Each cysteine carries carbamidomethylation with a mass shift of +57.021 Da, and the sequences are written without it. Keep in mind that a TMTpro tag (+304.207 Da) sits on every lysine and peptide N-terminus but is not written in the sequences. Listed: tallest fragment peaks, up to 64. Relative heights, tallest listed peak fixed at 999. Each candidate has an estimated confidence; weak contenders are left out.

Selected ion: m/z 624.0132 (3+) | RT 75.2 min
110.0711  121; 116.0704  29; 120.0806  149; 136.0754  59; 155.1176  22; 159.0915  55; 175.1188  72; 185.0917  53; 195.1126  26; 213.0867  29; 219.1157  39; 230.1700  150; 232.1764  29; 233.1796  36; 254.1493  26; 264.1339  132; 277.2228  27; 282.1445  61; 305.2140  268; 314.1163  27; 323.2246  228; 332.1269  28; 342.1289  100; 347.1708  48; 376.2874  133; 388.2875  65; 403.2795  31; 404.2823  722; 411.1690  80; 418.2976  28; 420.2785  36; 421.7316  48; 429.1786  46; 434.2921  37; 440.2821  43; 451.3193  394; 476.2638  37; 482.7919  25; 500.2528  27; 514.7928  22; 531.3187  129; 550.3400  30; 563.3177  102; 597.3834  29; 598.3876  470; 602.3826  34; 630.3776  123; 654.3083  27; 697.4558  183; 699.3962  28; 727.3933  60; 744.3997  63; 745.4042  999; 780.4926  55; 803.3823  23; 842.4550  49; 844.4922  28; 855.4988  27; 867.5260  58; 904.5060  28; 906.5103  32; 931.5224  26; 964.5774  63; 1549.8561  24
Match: VPEN[Deamidated]PPSM[Oxidation]VFK
Confidence: near certain
Mods: deamidation on N4 and oxidation on M8; Molecular formula: C73[13C]14H138N14[15N]4O24S; Intensity explained: 74%; Bond coverage: 9 of 10; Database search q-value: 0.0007; From protein: Transgelin (TAGLN, Q01995); Location: 79-89; Taxon: Homo sapiens; Observed mass: 1869.018 Da; Stretches of unproven order: P2-E3
Labelled peaks:
imm F 120.0806
int PS 185.0917
int PP 195.1126
int N[Deamidated]P 213.0867
int PPS-H2O 264.1339
int PPS 282.1445
intact tag 305.2140
int PSM[Oxidation]-H2O 314.1163
int PSM[Oxidation] 332.1269
int PEN[Deamidated] 342.1289
a1 376.2874
b1 404.2823
int PPSM[Oxidation] 429.1786
y1-NH3 434.2921
y1 451.3193
y6-CH4SO^2 482.7919
y6^2 514.7928
y7-CH4SO^2 531.3187
y7^2 563.3177
y2 598.3876
a3 602.3826
b3 630.3776
y3 697.4558
b4-H2O 727.3933
b4 745.4042
y4-CH4SO 780.4926
b5 842.4550
y4 844.4922
y5-CH4SO 867.5260
y5 931.5224
y6-CH4SO 964.5774

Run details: Source organism: Homo sapiens. Digested with trypsin. Fragmentation was carried out by HCD, with Orbitrap Exploris 480 as the instrument.